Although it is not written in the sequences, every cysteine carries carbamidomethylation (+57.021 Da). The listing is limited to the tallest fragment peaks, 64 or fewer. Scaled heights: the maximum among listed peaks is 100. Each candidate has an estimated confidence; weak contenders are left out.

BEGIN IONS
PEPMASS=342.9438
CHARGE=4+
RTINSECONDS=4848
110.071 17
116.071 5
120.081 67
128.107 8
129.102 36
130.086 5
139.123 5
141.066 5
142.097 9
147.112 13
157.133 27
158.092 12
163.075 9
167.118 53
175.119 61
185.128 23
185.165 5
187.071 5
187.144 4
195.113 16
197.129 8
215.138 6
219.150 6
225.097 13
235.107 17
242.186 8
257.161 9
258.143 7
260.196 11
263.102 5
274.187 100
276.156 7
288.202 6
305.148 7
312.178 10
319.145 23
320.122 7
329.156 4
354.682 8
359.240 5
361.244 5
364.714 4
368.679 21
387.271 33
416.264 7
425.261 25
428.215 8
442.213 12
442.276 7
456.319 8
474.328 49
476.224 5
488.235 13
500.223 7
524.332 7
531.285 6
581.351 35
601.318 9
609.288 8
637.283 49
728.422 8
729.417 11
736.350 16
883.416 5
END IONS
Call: SHFQHVFVIVR (prob. 99%)
PTMs: none
Calculated mass: 1367.7462 Da
Matched intensity: 45%
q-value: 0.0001
Neutral mass: 1367.746 Da
Residues whose order the peaks leave open: S1-H2, F3-Q4
Interpreted peaks: {"y2+": 274.187, "F immonium": 120.081, "y1+": 175.119, "b5+": 637.283, "y3+": 387.271, "b5++": 319.145, "b6++": 368.679, "H immonium": 110.071, "b6+": 736.350, "b2+": 225.097, "y1-NH3+": 158.092, "b7++": 442.213, "y2-NH3+": 257.161, "a5+": 609.288, "b4+": 500.223, "b7+": 883.416}

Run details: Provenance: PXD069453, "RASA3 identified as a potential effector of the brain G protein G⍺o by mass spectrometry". Sample source (organism): Mus musculus. Recorded for this sample: material: whole brain lysate immunoprecipitate; treatment: control IgG IP; extract: gel plug in-gel tryptic digest. Digestion enzyme: trypsin. The mass spectrometer was Q Exactive Plus.